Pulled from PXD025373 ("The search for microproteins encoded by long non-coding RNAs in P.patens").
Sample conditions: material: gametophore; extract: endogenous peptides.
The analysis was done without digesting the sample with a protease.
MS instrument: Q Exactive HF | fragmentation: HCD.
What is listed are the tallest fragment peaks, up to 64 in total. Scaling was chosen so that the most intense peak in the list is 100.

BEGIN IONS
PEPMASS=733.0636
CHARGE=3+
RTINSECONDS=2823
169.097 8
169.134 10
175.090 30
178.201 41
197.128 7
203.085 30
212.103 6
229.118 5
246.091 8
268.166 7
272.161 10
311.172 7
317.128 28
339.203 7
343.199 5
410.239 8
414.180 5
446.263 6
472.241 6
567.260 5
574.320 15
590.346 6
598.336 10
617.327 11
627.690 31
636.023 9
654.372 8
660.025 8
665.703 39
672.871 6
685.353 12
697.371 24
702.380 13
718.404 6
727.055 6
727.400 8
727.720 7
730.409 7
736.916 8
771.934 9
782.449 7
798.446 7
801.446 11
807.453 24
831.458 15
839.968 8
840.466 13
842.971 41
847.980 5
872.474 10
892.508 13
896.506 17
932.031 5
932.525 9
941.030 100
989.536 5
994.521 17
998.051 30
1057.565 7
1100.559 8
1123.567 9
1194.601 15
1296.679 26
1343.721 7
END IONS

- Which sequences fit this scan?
  AMNPVAAAKSKAGQAVQGAKDLA, very strong

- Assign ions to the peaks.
  y4+ (446.263); y6+ (574.320); y7+ (702.380); y8+ (801.446); y11+ (1057.565); y14+ (1343.721); y16++ (771.934); y17++ (807.453); y18++ (842.971); y19++ (892.508); y20++ (941.030); y20+++ (627.690); y21++ (998.051); y21+++ (665.703); b2+ (203.085); b3+ (317.128); b4+ (414.180); y7-NH3+ (685.353); y17-H2O++ (798.446); y20-H2O++ (932.031); y20-NH3++ (932.525); y21-NH3++ (989.536); b6-NH3+ (567.260); a2+ (175.090); precursor-H2O+++ (727.055); PV-CO internal (169.134); PV internal (197.128); NP internal (212.103); DL internal (229.118); MN internal (246.091); PVA internal (268.166); NPV internal (311.172); PVAA internal (339.203); PVAAA internal (410.239)